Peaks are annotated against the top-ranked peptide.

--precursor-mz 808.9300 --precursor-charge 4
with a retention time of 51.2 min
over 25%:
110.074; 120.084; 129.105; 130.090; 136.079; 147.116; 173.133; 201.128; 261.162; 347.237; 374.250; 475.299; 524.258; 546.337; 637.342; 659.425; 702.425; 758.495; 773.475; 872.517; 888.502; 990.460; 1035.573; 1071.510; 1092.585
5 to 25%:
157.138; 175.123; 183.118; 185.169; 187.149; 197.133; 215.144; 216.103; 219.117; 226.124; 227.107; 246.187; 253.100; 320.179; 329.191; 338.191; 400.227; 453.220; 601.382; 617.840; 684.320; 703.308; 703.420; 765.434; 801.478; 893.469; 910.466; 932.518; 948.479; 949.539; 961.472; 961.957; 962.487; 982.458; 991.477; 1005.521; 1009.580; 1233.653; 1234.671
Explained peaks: 702.425 [y6] | 1092.585 [y10]
Interpretation: [Carbamyl]-IGAYAKALEIIPRQLC[Carbamidomethyl]DNAGFDATNILNK, probability 60%

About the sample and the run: In terms of species, the sample is from Homo sapiens. Frag. method: HCD.